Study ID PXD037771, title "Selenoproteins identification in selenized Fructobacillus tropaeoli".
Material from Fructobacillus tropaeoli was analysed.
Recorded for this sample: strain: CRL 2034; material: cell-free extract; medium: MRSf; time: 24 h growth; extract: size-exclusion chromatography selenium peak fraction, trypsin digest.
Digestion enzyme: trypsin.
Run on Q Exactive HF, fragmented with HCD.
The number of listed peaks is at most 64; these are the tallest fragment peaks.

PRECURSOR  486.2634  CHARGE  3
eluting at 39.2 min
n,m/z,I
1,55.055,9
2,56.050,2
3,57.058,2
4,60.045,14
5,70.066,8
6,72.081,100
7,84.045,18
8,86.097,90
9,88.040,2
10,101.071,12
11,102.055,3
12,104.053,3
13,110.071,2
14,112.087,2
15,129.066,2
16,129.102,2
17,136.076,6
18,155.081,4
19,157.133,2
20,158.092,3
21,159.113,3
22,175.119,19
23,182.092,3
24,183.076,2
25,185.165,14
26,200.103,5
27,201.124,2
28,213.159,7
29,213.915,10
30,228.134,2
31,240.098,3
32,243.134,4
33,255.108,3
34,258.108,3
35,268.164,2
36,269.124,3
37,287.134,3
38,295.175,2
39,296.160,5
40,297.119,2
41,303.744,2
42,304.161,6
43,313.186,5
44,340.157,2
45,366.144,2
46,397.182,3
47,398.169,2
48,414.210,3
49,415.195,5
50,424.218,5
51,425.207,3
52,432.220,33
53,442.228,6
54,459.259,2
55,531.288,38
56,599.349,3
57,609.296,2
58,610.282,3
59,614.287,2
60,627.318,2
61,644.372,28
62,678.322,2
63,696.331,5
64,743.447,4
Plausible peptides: {"QALEQGSVLVQER": 0.99}
Chemical formula: C61H105N19O22
Monoisotopic mass: 1455.7682 Da
Precursor mass error: +0.1 ppm
Explained intensity: 84%
Backbone bonds with an ion: 10 of 12
Source protein: Large ribosomal subunit protein bL20 (rplT, A0A3F3H048)
Species: Fructobacillus tropaeoli
Neutral mass: 1455.768 Da
Order not shown by the fragments: Q1-A2, Q5-G6
Identified fragments: 175.119 [y1+], 304.161 [y2+], 432.220 [y3+], 531.288 [y4+], 644.372 [y5+], 743.447 [y6+], 200.103 [b2+], 313.186 [b3+], 442.228 [b4+], 627.318 [b6+], 158.092 [y1-NH3+], 287.134 [y2-NH3+], 414.210 [y3-H2O+], 415.195 [y3-NH3+], 182.092 [b2-H2O+], 183.076 [b2-NH3+], 295.175 [b3-H2O+], 296.160 [b3-NH3+], 424.218 [b4-H2O+], 425.207 [b4-NH3+], 609.296 [b6-H2O+], 610.282 [b6-NH3+], 696.331 [b7-H2O+], 101.071 [a1+], 185.165 [int. VL-CO], 213.159 [int. VL], 228.134 [int. VQ], 240.098 [int. EQ-H2O], 243.134 [int. LE], 258.108 [int. EQ], 60.045 [Imm-S], 72.081 [Imm-V], 84.045 [Imm-E-H2O], 86.097 [Imm-L/I], 102.055 [Imm-E], 112.087 [Imm-R-NH3]